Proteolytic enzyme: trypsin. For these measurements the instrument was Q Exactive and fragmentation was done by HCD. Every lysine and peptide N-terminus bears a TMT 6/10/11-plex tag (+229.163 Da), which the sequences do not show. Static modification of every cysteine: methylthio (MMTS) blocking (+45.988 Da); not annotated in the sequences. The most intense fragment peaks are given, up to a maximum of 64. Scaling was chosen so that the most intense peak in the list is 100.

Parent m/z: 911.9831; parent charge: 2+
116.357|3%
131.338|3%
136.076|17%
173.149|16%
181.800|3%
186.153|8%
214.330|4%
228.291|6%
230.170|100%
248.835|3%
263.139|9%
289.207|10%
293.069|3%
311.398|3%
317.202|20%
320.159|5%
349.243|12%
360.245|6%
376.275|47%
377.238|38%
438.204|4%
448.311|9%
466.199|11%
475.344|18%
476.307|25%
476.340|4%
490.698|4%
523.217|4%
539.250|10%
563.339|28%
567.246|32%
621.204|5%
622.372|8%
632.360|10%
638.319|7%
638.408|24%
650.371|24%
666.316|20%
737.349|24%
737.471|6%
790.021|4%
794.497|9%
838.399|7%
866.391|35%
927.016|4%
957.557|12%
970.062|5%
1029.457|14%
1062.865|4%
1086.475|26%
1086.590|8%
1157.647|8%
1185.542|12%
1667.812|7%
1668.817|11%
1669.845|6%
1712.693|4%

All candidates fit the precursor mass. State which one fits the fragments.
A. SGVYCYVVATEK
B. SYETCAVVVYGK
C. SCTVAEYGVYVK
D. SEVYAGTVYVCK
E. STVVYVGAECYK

Choose C, SCTVAEYGVYVK. The number of matched b and y ions is 2 for A, 4 for B, 17 for C, 2 for D and 2 for E.

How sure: 99%
Fragment annotation: 136.076: immonium Y | 230.170: cleaved tag | 263.139: internal-VY | 289.207: a1 | 317.202: b1 | 320.159: internal-YGV | 376.275: y1 | 438.204: a2 | 466.199: b2 | 475.344: y2 | 539.250: a3 | 567.246: b3 | 638.319: a4 | 638.408: y3 | 666.316: b4 | 737.349: b5 | 737.471: y4 | 794.497: y5 | 838.399: a6 | 866.391: b6 | 957.557: y6 | 1029.457: b7 | 1086.475: b8 | 1086.590: y7 | 1157.647: y8 | 1185.542: b9